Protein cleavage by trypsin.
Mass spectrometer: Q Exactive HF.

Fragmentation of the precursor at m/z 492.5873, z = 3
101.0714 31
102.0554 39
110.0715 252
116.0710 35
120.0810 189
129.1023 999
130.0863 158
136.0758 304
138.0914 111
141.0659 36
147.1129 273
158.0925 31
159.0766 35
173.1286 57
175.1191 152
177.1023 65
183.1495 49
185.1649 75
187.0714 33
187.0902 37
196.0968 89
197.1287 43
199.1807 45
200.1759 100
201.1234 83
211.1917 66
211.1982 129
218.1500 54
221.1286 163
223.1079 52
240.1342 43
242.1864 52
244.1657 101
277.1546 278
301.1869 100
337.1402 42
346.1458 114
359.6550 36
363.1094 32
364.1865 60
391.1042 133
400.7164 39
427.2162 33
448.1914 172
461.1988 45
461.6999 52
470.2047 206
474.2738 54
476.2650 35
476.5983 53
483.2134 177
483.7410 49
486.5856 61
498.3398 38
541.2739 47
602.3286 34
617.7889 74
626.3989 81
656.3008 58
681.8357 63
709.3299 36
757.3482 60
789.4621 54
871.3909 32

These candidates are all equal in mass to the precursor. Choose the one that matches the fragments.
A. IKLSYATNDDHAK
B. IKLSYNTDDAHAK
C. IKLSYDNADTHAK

(B)
Matched b and y ions: 6 for A, 9 for B and 6 for C.

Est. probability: 99%
Fragment ions:
imm. H	110.0715
y1-H2O	129.1023
y1-NH3	130.0863
imm. Y	136.0758
y1	147.1129
y2-NH3	201.1234
y2	218.1500
b2	242.1864
LSY internal	364.1865
precursor-H2O^3+	486.5856
y5	541.2739
y11^2+	617.7889
y6	656.3008
y12^2+	681.8357
y7	757.3482
y8	871.3909